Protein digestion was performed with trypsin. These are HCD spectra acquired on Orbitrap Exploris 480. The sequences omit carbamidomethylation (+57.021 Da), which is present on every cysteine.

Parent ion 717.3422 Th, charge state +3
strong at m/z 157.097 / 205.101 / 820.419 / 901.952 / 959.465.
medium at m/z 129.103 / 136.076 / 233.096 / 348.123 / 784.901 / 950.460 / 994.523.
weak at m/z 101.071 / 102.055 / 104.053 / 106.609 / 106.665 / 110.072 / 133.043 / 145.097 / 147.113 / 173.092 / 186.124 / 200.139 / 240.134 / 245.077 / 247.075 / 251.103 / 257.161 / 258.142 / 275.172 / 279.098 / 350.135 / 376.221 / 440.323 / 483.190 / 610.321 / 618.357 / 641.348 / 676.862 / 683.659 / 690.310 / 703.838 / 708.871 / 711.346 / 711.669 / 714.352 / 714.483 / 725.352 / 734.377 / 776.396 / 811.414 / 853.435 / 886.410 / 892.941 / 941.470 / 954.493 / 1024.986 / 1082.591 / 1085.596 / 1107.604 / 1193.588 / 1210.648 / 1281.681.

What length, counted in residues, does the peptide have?
It has 19 residues.

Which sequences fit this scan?
TMDYATDAAQKTKDYATQK (99%)

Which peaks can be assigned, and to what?
101.071 = Imm-Q | 104.053 = Imm-M | 129.103 = y1-H2O+ | 136.076 = Imm-Y | 145.097 = AT-CO internal | 147.113 = y1+ | 173.092 = AT internal | 205.101 = a2+ | 233.096 = b2+ | 247.075 = MD internal | 251.103 = DY-CO internal | 257.161 = y2-H2O+ | 258.142 = y2-NH3+ | 275.172 = y2+ | 279.098 = DY internal | 348.123 = b3+ | 350.135 = DYA internal | 376.221 = y3+ | 610.321 = y5+ | 641.348 = y11++ | 676.862 = y12++ | 683.659 = y18+++ | 711.669 = precursor-NH3+++ | 725.352 = y6+ | 734.377 = y13++ | 784.901 = y14++ | 811.414 = y15-H2O++ | 820.419 = y15++ | 853.435 = y7+ | 892.941 = y16-H2O++ | 901.952 = y16++ | 950.460 = y17-H2O++ | 954.493 = y8+ | 959.465 = y17++ | 1024.986 = y18++ | 1082.591 = y9+ | 1210.648 = y10+ | 1281.681 = y11+